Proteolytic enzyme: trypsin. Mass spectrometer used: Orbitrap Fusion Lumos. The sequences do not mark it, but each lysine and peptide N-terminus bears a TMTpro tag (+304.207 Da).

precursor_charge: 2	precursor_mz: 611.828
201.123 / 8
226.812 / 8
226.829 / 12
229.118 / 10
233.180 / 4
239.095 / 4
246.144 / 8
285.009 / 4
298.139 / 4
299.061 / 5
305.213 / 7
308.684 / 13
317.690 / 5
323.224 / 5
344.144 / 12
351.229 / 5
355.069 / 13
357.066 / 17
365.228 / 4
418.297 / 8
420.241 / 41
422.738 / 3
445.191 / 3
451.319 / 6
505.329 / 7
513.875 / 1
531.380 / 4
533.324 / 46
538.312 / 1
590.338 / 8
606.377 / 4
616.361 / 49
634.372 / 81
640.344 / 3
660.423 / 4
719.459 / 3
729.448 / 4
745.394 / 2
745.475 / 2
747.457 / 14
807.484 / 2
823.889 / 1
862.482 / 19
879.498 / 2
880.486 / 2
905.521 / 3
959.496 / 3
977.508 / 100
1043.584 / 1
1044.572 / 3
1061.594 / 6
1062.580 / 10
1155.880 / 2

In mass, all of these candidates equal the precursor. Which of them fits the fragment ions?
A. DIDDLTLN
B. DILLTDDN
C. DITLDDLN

C
Matched b and y ions per candidate: 4 for A, 2 for B and 7 for C.

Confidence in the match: very strong
Interpreted peaks:
y2-NH3	229.118
y2	246.144
cleaved tag	305.213
y3-NH3	344.144
b1	420.241
internal-TLDD	445.191
a2	505.329
b2	533.324
a3	606.377
b3-H2O	616.361
b3	634.372
a4	719.459
b4-H2O	729.448
b4	747.457
b5	862.482
b6-H2O	959.496
b6	977.508